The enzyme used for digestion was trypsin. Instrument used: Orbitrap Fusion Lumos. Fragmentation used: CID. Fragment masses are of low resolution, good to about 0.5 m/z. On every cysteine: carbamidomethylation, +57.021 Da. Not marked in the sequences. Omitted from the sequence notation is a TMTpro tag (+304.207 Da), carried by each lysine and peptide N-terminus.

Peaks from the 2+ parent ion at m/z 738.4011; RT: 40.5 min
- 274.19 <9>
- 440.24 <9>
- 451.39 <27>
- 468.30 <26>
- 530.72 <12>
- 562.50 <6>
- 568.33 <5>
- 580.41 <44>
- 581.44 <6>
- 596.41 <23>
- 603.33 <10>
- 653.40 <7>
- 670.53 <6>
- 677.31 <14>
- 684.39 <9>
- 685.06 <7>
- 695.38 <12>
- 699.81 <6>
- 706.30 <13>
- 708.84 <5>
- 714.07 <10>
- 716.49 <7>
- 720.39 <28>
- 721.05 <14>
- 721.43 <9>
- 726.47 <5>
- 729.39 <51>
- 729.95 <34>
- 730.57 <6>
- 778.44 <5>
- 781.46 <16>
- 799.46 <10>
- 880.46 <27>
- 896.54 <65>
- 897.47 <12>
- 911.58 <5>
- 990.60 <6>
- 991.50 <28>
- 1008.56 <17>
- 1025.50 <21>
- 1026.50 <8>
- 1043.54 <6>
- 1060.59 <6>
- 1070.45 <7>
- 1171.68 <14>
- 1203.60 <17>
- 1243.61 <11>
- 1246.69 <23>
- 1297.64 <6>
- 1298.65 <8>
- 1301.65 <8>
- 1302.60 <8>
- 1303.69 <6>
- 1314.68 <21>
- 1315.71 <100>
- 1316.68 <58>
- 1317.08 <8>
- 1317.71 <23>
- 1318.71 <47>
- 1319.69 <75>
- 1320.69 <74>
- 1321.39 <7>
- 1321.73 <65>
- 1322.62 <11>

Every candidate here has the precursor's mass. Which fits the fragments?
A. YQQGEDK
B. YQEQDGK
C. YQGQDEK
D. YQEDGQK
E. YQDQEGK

C (YQGQDEK).

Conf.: very high
Marked peaks:
- a1, 440.24
- y1, 451.39
- b1, 468.30
- y2-18, 562.50
- a2, 568.33
- y2, 580.41
- y2 isotope, 581.44
- b2, 596.41
- b3, 653.40
- y3, 695.38
- parent-18^2, 729.39
- b4, 781.46
- y5, 880.46
- b5, 896.54
- b5 isotope, 897.47
- y6-18, 990.60
- y6-17, 991.50
- y6, 1008.56
- b6, 1025.50
- b6 isotope, 1026.50